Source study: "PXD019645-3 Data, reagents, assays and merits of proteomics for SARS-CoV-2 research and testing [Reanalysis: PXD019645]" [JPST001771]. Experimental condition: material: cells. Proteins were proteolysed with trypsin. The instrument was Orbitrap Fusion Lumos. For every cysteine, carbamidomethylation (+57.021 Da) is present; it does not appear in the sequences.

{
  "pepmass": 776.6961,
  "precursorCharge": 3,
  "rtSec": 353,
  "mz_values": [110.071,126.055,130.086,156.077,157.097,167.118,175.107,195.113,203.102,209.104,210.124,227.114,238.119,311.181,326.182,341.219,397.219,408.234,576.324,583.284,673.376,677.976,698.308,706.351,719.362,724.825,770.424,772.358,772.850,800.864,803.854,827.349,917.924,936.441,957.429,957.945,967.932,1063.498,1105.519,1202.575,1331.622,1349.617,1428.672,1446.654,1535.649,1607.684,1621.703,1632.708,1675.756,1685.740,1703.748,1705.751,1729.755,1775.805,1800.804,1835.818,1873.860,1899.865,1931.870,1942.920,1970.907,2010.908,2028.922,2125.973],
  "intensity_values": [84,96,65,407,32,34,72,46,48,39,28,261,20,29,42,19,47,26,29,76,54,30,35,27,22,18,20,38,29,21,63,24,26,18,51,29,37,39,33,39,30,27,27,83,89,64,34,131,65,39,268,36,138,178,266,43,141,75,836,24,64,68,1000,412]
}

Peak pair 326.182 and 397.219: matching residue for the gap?
The separation is 71.037, consistent with alanine (A) at residue mass 71.037.

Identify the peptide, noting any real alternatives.
TTPPPGRPPAPSSEEEDGEAVAH
Match confidence: 0.99

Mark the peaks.
  156.08 y_1+
  227.11 y_2+
  326.18 y_3+
  397.22 y_4+
  583.28 y_6+
  698.31 y_7+
  827.35 y_8+
  1621.70 y_16+
  2028.92 y_20+
  2125.97 y_21+
  1063.50 y_21++
  203.10 b_2+
  1931.87 b_19+
  209.10 y_2-H2O+
  2010.91 y_20-H2O+
  957.43 b_19-H2O++
  175.11 a_2+
  167.12 internal PP-CO
  195.11 internal PP
  311.18 internal PGR
  408.23 internal PPGR
  576.32 internal PGRPPA
  110.07 imm H

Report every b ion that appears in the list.
b2 and b19.

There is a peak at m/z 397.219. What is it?
The ion y_4+ accounts for m/z 397.219: the last 4 residues (AVAH), charge 1+.

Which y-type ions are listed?
y1, y2, y3, y4, y6, y7, y8, y16, y20 and y21.